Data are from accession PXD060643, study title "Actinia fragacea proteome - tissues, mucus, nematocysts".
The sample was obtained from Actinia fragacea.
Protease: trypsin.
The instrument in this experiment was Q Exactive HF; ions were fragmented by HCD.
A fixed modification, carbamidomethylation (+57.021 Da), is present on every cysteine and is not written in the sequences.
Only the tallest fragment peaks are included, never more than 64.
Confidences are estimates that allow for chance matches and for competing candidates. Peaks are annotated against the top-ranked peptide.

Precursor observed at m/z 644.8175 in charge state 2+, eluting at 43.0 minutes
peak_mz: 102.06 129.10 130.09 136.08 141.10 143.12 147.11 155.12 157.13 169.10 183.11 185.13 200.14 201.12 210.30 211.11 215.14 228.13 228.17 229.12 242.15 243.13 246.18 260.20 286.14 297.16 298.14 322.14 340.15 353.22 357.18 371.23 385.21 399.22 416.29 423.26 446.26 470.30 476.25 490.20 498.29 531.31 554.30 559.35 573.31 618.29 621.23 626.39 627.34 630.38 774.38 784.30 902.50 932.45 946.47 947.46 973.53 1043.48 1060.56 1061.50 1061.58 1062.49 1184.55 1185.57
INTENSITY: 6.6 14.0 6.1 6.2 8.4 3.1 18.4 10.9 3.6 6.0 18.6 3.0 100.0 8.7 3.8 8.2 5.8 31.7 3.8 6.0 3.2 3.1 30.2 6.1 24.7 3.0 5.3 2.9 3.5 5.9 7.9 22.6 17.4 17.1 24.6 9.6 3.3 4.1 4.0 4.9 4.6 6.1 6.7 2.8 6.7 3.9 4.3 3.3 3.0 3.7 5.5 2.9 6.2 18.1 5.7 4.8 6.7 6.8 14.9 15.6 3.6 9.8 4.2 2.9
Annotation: 147.11 y1 +K, 260.20 y2 +I, 423.26 y3 +Y, 554.30 y4 +M, 774.38 y6 +GY, 932.45 y8 +GT, 1061.50 y9 +E, 228.13 b2 +NL, 357.18 b3 +E, 129.10 y1-H2O, 130.09 y1-NH3, 1043.48 y9-H2O, 211.11 b2-NH3, 340.15 b3-NH3, 200.14 a2, 322.14 int. TGY, 102.06 Imm-E, 136.08 Imm-Y
Candidate: NLEGTGYMYIK - 99%
Molecular formula: C58H89N13O18S; Calculated monoisotopic mass: 1287.6169 Da; Explained intensity: 44%; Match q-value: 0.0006